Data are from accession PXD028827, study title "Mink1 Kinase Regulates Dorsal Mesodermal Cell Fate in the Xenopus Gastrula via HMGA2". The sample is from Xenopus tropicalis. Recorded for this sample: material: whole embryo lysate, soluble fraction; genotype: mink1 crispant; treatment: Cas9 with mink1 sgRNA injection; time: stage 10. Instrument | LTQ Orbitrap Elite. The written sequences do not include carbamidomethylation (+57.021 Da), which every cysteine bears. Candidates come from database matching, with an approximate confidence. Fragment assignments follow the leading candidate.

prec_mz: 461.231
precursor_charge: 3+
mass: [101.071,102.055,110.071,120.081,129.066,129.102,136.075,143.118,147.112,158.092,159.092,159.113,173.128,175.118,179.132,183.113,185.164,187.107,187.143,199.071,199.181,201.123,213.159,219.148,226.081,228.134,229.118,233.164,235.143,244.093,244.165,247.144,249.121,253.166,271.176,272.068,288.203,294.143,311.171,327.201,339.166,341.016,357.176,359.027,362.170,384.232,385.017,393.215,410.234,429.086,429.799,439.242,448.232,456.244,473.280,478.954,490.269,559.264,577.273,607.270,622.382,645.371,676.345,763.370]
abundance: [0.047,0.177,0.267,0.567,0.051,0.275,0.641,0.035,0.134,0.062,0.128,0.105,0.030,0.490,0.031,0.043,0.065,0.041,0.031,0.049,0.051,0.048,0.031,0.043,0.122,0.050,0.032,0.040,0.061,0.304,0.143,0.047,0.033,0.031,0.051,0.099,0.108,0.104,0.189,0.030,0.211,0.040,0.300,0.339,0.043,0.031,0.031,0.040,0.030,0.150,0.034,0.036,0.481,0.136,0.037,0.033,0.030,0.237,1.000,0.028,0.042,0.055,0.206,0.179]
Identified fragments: 175.118 [y1 +R], 288.203 [y2 +L], 448.232 [y3 +C], 577.273 [y4 +E], 676.345 [y5 +V], 763.370 [y6 +S], 244.093 [b2 +EN], 357.176 [b3 +I], 456.244 [b4 +V], 158.092 [y1-NH3], 271.176 [y2-NH3], 559.264 [y4-H2O], 226.081 [b2-H2O], 339.166 [b3-H2O], 102.055 [a1], 159.113 [int. SV-CO], 185.164 [int. IV-CO], 187.107 [int. SV], 201.123 [int. VE-CO], 213.159 [int. IV], 228.134 [int. NI], 229.118 [int. VE], 327.201 [int. NIV], 490.269 [int. NIVY], 136.075 [Imm-Y]
Shortlist:
#1 ENIVYSVECLR, probability 0.99
Calculated mass: 1380.6708 Da
Explained intensity: 59%
Bond coverage: 9 of 10
Measured neutral mass: 1380.671 Da
Residues whose order the peaks leave open: E1-N2